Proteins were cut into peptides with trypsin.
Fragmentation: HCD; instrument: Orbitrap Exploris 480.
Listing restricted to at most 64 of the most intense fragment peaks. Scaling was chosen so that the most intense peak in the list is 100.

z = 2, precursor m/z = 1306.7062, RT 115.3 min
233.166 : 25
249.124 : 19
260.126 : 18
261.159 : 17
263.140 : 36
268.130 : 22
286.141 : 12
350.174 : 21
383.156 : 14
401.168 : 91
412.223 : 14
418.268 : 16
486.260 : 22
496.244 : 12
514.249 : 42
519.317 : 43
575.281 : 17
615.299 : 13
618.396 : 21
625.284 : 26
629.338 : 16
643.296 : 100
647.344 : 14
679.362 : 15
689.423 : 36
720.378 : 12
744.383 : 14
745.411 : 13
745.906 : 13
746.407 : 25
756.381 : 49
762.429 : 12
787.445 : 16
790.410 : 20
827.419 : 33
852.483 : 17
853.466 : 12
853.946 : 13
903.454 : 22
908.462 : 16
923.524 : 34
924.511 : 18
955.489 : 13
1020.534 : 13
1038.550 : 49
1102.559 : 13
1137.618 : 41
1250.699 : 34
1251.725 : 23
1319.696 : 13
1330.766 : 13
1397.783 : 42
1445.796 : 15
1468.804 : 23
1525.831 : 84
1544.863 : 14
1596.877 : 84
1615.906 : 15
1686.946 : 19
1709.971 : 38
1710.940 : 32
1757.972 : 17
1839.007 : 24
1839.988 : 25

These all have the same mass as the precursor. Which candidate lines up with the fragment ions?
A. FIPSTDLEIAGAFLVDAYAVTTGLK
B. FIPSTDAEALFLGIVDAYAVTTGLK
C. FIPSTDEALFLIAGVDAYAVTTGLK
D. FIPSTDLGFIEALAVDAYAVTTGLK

Best fit: A
Matched b and y ions per candidate: 16 for A, 9 for B, 8 for C and 9 for D.

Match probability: 0.90
Ion assignments: a2 233.166; internal TTG 260.126; b2 261.159; internal PST-H2O 268.130; internal PST 286.141; internal PSTD 401.168; y4 418.268; internal PSTDL 514.249; y5 519.317; b6-H2O 643.296; y7 689.423; b7-H2O 756.381; y16-NH3(2+) 790.410; y8 852.483; b8 903.454; y9 923.524; y10-H2O 1020.534; y10 1038.550; y11 1137.618; y12 1250.699; y13 1397.783; y14 1468.804; y15 1525.831; y16 1596.877; y17 1709.971; y18 1839.007